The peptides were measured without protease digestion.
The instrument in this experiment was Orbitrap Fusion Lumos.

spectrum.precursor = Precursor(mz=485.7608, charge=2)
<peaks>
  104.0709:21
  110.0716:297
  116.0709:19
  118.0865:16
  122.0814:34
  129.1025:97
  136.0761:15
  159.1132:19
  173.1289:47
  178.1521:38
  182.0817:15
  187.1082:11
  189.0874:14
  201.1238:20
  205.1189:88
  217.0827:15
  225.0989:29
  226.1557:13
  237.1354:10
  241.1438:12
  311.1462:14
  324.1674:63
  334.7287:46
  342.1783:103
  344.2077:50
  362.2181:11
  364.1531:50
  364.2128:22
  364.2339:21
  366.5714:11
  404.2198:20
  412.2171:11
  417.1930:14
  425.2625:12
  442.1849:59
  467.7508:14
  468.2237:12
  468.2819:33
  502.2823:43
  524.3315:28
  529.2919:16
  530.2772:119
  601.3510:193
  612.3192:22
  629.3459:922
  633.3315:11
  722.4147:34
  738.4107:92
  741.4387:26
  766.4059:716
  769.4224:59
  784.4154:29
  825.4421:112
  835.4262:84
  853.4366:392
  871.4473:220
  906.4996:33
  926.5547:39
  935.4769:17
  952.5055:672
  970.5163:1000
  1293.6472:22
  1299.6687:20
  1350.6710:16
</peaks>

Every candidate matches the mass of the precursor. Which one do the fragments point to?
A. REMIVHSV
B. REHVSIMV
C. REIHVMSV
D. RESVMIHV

A
Matched b and y ions: 8 for A, 2 for B, 4 for C and 2 for D.

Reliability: near certain
Ions assigned: {"precursor": 970.52, "b5": 629.35, "b6": 766.41, "b7": 853.44, "imm. H": 110.07, "a5": 601.35, "b4": 530.28, "a7": 825.44, "y3": 342.18, "a6": 738.41, "y2": 205.12, "b7-H2O": 835.43, "y3-H2O": 324.17, "a4": 502.28, "HS internal": 225.10, "b5-NH3": 612.32, "y1": 118.09, "b3": 417.19, "y2-H2O": 187.11, "VH internal": 237.14}